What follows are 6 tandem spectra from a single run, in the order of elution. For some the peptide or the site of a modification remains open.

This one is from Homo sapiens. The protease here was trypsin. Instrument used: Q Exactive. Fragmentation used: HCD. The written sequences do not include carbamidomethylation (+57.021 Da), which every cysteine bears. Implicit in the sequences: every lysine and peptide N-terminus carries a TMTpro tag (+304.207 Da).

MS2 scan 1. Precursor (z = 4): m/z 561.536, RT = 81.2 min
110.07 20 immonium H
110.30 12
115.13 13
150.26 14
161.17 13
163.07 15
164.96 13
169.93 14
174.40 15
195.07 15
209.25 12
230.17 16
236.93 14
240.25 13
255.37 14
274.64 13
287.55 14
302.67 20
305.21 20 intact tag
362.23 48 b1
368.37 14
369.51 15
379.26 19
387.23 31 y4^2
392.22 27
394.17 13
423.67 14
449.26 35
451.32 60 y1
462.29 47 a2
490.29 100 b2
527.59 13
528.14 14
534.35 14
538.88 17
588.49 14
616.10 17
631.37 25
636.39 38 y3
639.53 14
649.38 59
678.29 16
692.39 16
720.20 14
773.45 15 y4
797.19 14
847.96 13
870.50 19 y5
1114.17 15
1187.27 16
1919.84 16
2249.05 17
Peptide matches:
* GQLPS[Phospho]GSSQFPHGQK - 0.35
* GQLPSGS[Phospho]SQFPHGQK - 0.30
* GQLPSGSS[Phospho]QFPHGQK - 0.25

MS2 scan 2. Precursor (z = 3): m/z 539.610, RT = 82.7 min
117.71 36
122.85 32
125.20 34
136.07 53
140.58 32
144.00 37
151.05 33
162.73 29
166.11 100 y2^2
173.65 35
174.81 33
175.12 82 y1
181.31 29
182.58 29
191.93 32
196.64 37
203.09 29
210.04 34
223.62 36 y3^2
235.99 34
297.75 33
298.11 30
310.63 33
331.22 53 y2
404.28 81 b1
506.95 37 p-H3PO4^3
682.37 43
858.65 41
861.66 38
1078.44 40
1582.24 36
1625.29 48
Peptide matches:
* VAS[Phospho]STLLDDRR - 0.40
* VASS[Phospho]TLLDDRR - 0.30
* VASST[Phospho]LLDDRR - 0.20

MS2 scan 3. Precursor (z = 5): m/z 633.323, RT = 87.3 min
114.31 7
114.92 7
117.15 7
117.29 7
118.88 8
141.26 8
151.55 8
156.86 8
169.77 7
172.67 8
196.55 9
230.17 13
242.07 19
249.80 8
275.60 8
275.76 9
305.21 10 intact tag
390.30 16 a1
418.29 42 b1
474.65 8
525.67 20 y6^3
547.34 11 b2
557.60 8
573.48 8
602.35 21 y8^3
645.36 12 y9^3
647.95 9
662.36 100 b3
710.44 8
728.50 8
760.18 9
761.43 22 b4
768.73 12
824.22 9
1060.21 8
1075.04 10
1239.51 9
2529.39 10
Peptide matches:
* IEDVGS[Phospho]DEEDDSGKDKK - 0.50
* IEDVGSDEEDDS[Phospho]GKDKK - 0.40

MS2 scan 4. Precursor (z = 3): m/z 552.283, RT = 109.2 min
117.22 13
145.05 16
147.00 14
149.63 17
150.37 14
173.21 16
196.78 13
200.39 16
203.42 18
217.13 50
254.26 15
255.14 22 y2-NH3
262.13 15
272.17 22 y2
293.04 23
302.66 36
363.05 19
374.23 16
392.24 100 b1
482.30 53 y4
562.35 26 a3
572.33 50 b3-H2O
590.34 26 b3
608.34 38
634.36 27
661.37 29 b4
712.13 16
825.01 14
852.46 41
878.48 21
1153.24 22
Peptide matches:
* SPTAPFTS[Phospho]PLPR - 0.80
* SPTAPFT[Phospho]SPLPR - 0.10

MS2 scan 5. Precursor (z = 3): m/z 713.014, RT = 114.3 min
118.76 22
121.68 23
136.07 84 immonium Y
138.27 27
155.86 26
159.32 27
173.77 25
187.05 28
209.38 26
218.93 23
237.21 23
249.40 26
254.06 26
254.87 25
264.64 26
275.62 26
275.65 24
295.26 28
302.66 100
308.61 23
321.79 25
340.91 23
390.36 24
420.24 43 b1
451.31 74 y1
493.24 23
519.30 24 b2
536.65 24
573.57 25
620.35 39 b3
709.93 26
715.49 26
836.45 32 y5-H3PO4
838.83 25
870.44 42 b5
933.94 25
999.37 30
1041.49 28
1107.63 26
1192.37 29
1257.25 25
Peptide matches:
* DVTYSYGLGS[Phospho]CVK - 0.95
* DVTYSY[Phospho]GLGSCVK - 0.05

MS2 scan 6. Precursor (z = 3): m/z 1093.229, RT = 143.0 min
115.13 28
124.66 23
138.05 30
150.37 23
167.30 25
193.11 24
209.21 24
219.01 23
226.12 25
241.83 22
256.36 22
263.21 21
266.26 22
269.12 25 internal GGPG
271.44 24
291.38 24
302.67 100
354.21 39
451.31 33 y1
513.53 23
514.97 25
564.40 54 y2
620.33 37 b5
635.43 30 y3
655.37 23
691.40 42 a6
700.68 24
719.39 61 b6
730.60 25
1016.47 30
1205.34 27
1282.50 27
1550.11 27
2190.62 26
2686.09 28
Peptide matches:
* GSGGGVPGGSETGGLGGPGT[Phospho]PGGGLPQLALK - 0.35
* GSGGGVPGGS[Phospho]ETGGLGGPGTPGGGLPQLALK - 0.20
* GSGGGVPGGSET[Phospho]GGLGGPGTPGGGLPQLALK - 0.05